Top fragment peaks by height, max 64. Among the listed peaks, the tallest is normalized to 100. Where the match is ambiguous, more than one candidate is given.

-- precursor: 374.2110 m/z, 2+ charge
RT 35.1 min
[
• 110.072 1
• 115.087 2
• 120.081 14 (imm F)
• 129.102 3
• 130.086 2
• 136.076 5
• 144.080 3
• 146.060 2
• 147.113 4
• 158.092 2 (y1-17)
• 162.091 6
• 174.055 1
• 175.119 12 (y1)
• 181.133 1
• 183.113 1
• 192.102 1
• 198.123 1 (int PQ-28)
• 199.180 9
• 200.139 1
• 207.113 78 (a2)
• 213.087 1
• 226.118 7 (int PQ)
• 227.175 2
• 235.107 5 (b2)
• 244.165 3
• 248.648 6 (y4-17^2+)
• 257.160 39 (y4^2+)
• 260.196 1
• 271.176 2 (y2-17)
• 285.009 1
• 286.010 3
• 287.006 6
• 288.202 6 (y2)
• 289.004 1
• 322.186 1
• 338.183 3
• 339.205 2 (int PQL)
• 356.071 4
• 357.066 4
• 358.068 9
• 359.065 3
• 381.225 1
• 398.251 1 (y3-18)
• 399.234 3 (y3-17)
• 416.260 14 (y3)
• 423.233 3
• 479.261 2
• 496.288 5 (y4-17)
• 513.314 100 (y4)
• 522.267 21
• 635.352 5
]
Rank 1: SFPQLR
Assignment confidence: probable
Modifications: none
Formula: C34H54N10O9
Monoisotopic mass: 746.4075 Da
Error: -0.1 ppm
Bond coverage: 4 of 5
Measured neutral mass: 746.407 Da

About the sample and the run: Species sampled: Homo sapiens. The digest was prepared with trypsin. The peptide ions were fragmented by HCD.